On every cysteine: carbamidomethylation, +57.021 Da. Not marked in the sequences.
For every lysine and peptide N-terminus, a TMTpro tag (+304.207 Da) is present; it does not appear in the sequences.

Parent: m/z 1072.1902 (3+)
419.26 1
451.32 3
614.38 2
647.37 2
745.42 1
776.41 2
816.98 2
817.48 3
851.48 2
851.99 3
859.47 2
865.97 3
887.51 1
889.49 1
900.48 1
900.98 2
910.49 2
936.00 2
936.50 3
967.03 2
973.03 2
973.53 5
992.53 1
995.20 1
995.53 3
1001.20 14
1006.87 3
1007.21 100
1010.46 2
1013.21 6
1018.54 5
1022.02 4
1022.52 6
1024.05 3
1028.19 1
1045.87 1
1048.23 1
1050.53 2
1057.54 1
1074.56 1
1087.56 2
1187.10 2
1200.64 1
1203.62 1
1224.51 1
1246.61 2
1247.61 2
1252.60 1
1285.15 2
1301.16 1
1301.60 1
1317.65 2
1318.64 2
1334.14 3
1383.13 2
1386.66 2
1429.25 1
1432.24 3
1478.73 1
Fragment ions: y1 +K 451.32; y2 +Y 614.38; y3 +M 745.42; y4 +N 859.47; y6 +TN 1074.56; y8 +GD 1246.61; y9 +A 1317.65; b1 +N 419.26; b3 +VE 647.37; b4 +E 776.41; b5 +L 889.49; b6 +E 1018.54; b9^2+ +S[+79.9663]LK 865.97; y10-H3PO4 1386.66; b7-H3PO4 1087.56; b8-H3PO4 1200.64; b9-H3PO4^2+ 816.98; b10-H3PO4^2+ 900.48; b11-H3PO4^2+ 936.00; b13-H3PO4^2+ 1022.02; b9-H3PO4^2+ 13C 817.48; b10-H3PO4^2+ 13C 900.98; b11-H3PO4^2+ 13C 936.50; b13-H3PO4^2+ 13C 1022.52; y8 13C 1247.61; y9 13C 1318.64
Sequence: NVEELES[+79.9663]LKS[+79.9663]AGDTNNMYK
Assignment confidence: 99%
Other candidates: none in contention
PTMs: phosphorylation on S7 and phosphorylation on S10
Molecular formula: C113[13C]21H221N27[15N]6O50P2S
Error: +0.0 ppm
Intensity explained: 25%
Bond coverage: 13 of 18
From protein: V-type proton ATPase subunit a, putative (PF3D7_0806800, Q8IAQ8)
Protein positions: 247-265
Protein's organism: Plasmodium falciparum
Neutral mass: 3213.549 Da
Order not fixed by the main ion series: V2-E3, S7-K9, G12-D13, T14-N15

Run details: Taxon: Plasmodium falciparum 3D7. The study examines how stimulation loop phosphorylation (T695) and cGMP binding regulate the Plasmodium falciparum cGMP-dependent protein kinase PKG during egress. Schizonts from a PKG-GFP control line and rapamycin-treated T695A and T695E mutant lines were synchronised with compound 2, released for 15 minutes, and profiled by TMTpro 18-plex phosphoproteomics. All conditions are mixed in each run. Recorded for this sample: strain: 3D7; material: schizonts; treatment: compound 2 for 2 h then washout for 15 min; extract: phosphopeptides (SMOAC TiO2 and Fe-NTA), high pH reversed-phase fraction; tmt mix: PKG-GFP control, pkg T695A and pkg T695E lines (rapamycin treated), 3 biological x 2 technical replicates; fraction: 4. The proteins underwent trypsin digestion. Fragment spectra were generated by CID and measured on Orbitrap Eclipse.